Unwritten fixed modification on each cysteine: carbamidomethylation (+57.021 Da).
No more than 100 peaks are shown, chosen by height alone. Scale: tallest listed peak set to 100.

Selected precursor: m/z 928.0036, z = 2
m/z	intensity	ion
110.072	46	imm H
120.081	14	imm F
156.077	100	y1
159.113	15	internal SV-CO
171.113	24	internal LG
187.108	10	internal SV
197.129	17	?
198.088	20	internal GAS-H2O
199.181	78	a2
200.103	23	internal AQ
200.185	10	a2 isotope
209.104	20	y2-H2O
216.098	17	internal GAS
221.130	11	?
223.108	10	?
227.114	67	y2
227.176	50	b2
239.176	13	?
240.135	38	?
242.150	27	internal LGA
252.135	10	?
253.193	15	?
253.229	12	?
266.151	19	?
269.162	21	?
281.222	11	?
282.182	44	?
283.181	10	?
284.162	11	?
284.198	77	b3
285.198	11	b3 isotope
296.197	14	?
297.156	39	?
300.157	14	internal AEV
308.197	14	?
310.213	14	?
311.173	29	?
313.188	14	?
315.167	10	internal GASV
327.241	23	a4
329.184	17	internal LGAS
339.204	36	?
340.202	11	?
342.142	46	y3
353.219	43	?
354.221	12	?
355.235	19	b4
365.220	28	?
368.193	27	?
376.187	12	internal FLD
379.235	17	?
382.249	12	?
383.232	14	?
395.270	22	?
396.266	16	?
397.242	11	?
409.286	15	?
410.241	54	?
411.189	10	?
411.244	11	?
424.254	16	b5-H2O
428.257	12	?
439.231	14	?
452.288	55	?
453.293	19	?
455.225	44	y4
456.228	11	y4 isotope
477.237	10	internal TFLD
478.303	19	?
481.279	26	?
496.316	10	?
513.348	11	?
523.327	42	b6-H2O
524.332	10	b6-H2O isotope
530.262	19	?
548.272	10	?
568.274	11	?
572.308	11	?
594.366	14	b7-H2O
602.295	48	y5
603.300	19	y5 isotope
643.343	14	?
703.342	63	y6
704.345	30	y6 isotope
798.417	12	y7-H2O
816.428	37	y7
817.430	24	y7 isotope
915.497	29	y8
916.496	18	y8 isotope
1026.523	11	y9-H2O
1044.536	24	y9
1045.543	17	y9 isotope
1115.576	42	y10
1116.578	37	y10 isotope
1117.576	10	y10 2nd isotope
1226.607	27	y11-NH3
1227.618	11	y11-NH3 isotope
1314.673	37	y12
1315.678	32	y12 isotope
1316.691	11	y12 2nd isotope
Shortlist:
1. LLGASVAQAEVLTFLDAH | high, 99%
Modifications: none
Elemental formula: C84H135N21O26
Theoretical neutral mass: 1853.9887 Da
Precursor mass error: +2.1 ppm
Backbone bonds with an ion: 14 of 17
From protein: Polypeptide N-acetylgalactosaminyltransferase 6 (GALNT6, Q8NCL4)
Residues: 254-271
Stretches of unproven order: S5-V6, A7-Q8

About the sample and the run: Organism(s): Homo sapiens. Fragmentation type: HCD.